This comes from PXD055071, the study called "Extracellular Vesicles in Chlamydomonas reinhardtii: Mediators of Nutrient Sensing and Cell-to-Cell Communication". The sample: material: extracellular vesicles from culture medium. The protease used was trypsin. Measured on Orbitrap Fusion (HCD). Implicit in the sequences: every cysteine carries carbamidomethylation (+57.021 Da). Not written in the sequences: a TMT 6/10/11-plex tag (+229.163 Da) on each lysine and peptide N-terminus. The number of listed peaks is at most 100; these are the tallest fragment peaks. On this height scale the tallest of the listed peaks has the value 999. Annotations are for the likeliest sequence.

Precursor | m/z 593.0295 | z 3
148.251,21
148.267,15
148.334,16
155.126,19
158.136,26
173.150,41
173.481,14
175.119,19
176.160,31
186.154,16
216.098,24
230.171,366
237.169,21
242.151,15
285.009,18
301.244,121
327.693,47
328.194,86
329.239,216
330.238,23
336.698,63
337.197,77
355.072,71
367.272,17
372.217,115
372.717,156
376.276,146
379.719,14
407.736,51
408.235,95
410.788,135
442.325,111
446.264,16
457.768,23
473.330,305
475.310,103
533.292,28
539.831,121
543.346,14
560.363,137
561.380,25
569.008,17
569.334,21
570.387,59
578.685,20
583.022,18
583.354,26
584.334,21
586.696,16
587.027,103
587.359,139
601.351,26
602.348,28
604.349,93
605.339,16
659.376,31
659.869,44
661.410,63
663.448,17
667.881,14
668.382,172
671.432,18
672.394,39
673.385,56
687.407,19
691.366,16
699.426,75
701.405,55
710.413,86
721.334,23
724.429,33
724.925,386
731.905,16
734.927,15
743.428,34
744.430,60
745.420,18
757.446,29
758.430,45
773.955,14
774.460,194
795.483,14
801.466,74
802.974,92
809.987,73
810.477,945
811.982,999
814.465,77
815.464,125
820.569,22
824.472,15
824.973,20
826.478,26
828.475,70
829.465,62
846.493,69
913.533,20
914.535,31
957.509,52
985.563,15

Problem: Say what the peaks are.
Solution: 230.17 [cleaved tag], 301.24 [a1], 329.24 [b1], 367.27 [y2²⁺], 376.28 [y1], 410.79 [y3²⁺], 442.33 [b2], 475.31 [y4²⁺], 539.83 [y5²⁺], 570.39 [b3], 587.03 [p-H2O³⁺], 587.36 [p-NH3³⁺], 604.35 [y6²⁺], 659.38 [y7-H2O²⁺], 659.87 [y7-NH3²⁺], 668.38 [y7²⁺], 671.43 [a4], 699.43 [b4], 701.41 [b8²⁺], 724.93 [y8²⁺], 820.57 [y3], 828.48 [b5], 957.51 [b6]

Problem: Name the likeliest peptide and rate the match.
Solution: VIQEEESKK
How sure: high, 99%
Alternative assignments: -

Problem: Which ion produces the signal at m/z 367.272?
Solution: Identity of m/z 367.272: y2²⁺ - the last 2 residues (KK), charge 2+.

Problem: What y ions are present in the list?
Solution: y1, y2, y3, y4, y5, y6, y7 and y8.

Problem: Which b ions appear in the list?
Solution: b1, b2, b3, b4, b5, b6 and b8.

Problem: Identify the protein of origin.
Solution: ATP-dependent Clp protease proteolytic subunit (clpP, P42380), residues 340 to 348.